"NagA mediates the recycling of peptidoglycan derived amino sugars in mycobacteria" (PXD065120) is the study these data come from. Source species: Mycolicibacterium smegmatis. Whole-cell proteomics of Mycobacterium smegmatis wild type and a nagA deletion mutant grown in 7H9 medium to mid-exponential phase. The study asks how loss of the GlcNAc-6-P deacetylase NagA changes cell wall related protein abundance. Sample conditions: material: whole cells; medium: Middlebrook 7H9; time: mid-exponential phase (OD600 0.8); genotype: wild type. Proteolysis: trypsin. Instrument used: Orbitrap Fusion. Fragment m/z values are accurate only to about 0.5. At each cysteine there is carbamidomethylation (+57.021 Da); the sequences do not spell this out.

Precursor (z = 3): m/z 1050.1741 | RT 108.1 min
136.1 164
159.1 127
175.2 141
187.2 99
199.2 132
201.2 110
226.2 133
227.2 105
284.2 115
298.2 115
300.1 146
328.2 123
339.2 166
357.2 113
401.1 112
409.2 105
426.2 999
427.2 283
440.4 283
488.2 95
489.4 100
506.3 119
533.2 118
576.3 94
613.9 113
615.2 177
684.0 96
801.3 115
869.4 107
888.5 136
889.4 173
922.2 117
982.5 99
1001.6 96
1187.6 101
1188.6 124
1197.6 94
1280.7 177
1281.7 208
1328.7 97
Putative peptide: SPDGRENLLTIMGPSDMFGELSIFDPGPR
Est. probability: 0.90
Precursor mass error: -0.0 ppm
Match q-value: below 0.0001
Protein's organism: Mycolicibacterium smegmatis
Measured neutral mass: 3147.500 Da
Order not shown by the fragments: S1-D3, R5-L8, T10-F18, G19-E20, I23-D25, P26-P28
Assignments:
175.2	y1
426.2	y4
801.3	y7
888.5	y8
1001.6	y9
1187.6	y11
300.1	b3
357.2	b4
869.4	b8
982.5	b9
409.2	y4-NH3
339.2	b4-H2O
1188.6	y22-NH3(2+) or y22-H2O(2+)
427.2	y4 isotope